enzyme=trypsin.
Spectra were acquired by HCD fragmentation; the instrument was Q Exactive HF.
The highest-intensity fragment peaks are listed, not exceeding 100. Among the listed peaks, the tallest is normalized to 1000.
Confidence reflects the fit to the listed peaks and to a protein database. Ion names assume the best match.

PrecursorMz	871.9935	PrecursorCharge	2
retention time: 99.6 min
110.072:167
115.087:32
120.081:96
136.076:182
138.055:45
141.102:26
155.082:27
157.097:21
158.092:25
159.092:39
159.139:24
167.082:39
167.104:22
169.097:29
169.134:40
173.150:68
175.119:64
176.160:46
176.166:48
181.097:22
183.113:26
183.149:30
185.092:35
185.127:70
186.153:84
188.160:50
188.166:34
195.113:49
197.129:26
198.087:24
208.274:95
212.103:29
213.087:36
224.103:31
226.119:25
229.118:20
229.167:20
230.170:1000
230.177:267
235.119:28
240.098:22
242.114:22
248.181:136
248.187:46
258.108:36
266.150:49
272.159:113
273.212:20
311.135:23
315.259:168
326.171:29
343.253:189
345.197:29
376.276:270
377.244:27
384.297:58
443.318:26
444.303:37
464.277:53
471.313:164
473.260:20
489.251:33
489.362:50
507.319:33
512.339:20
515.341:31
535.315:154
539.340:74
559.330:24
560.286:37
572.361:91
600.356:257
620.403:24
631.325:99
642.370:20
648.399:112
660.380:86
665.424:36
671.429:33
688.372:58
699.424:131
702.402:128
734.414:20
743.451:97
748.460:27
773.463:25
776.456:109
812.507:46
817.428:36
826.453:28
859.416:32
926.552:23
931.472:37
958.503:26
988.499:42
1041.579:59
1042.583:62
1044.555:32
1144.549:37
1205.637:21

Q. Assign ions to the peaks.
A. 230.170 whole tag; 376.276 y1; 600.356 b3; 343.253 b1; 136.076 immonium Y; 315.259 a1; 471.313 b2; 699.424 b4; 702.402 y3; 572.361 a3; 539.340 y2; 1042.583 b7 13C; 1041.579 b7; 812.507 b5; 931.472 y5; 817.428 y4; 671.429 a4; 1044.555 y6; 443.318 a2; 926.552 b6

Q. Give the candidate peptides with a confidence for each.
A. [TMT6plex]-LQEVLNDYYK[TMT6plex] (prob. 99%)

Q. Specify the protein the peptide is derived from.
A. Protein LTV1 homolog (LTV1, Q96GA3), residues 294 to 303.

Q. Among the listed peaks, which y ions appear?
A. y1, y2, y3, y4, y5 and y6.

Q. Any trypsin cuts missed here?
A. No missed cleavages.

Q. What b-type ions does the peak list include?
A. b1, b2, b3, b4, b5, b6 and b7.